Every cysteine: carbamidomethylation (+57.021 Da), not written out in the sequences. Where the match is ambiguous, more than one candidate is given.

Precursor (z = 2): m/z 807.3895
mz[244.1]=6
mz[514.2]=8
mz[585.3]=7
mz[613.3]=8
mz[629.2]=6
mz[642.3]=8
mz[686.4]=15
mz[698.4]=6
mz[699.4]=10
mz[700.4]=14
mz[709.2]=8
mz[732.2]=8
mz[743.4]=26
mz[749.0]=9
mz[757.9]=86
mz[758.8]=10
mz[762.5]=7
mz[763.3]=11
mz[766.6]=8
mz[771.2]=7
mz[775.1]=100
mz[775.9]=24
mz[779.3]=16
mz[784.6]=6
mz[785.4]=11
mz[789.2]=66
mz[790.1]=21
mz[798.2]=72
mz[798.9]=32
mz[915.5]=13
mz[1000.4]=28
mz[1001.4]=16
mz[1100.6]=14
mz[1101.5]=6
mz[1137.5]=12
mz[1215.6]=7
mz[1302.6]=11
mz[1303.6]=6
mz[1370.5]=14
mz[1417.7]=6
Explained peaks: 244.1 [y2 +PK], 686.4 [y6], 915.5 [y8 +TQ], 1100.6 [y10 +GQ], 1215.6 [y11 +D], 1302.6 [y12 +S], 1417.7 [y13 +N(deam)], 709.2 [y13^2], 757.9 [y14^2 +P], 514.2 [b5], 699.4 [b7 +GQ], 1370.5 [b13], 700.4 [y13-H2O^2], 749.0 [y14-H2O^2], 798.2 [prec-H2O^2], 1101.5 [y10 iso1], 1303.6 [y12 iso1]
Best match: VPN(deam)SDGQTQSQNLPK (95%)
Modifications: deamidation on N3 | Molecular formula: C66H108N20O27 | Precursor mass error: -3.0 ppm | Backbone bonds with an ion: 8 of 14 | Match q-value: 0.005 | Residues whose order the peaks leave open: G6-Q7, T8-Q9, S10-L13, P14-K15

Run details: Synthetic tryptic peptides representing human proteins were made in pools of about 1,000 peptides and measured by LC-MS/MS. Runs differ by peptide pool and by fragmentation method (HCD, CID, ETD, EThCD), to build a spectral library for deep-learning spectrum prediction. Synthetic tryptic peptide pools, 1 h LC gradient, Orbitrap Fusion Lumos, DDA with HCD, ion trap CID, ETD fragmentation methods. Fragmented using CID. Fragment tolerance: 0.5 m/z. Sample: chemically synthesised peptides.